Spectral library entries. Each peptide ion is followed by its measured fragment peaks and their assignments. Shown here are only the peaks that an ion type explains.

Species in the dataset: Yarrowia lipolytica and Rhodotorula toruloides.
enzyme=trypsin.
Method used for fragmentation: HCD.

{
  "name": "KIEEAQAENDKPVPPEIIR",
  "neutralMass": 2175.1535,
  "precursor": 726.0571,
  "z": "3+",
  "peaks": [[920.562, 100.0, "y8"], [724.437, 58.0, "y6"], [968.002, 55.6, "y17++"], [1024.543, 41.9, "y18++"], [362.722, 38.1, "y6++"], [1128.525, 26.1, "b10"], [720.383, 23.4, "precursor-NH3+++"], [903.475, 16.6, "y16++"], [699.367, 11.0, "b6"], [838.945, 10.0, "y15++"], [803.439, 9.4, "y14++"], [899.447, 8.9, "b8"], [720.046, 8.8, "precursor-H2O+++"], [401.286, 8.0, "y3"], [668.344, 7.9, "b12-H2O++"], [524.832, 7.3, "y9++"]]
}
Confidence in the match: very strong, 99%

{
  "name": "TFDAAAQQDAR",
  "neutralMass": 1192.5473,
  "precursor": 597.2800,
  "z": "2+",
  "peaks": [[945.437, 100.0, "y9"], [221.128, 81.0, "a2"], [688.337, 52.6, "y6"], [759.374, 47.8, "y7"], [830.411, 35.2, "y8"], [364.150, 29.6, "b3"], [617.301, 23.7, "y5"], [249.123, 21.9, "b2"], [246.156, 16.4, "y2"], [489.242, 10.3, "y4"], [488.215, 7.5, "b5-H2O"], [435.188, 7.3, "b4"], [120.080, 6.0, "immonium F"], [506.226, 4.9, "b5"], [263.103, 4.7, "FD internal"], [334.140, 4.1, "FDA internal"], [258.108, 4.0, "DAA internal"], [928.414, 4.0, "y9-NH3"], [361.183, 3.9, "y3"], [175.119, 3.8, "y1"], [417.177, 3.3, "b4-H2O"], [559.252, 3.1, "b6-H2O"], [600.273, 2.9, "y5-NH3"], [346.139, 2.7, "b3-H2O"], [187.071, 2.6, "DA internal"], [588.275, 2.5, "precursor-H2O++"], [671.307, 2.2, "y6-NH3"], [742.346, 2.0, "y7-NH3"], [478.230, 1.8, "a5"], [927.427, 1.8, "y9-H2O"], [813.380, 1.8, "y8-NH3"], [407.192, 1.7, "y8-NH3++"], [159.076, 1.7, "DA-CO internal"], [231.113, 1.6, "b2-H2O"], [577.261, 1.6, "b6"], [599.288, 1.5, "y5-H2O"], [472.213, 1.2, "y4-NH3"], [546.754, 1.2, "y10++"], [687.305, 1.2, "b7-H2O"], [329.147, 1.2, "DAAA internal"], [344.676, 1.0, "y6++"]]
}
Confidence in the match: very strong, 99%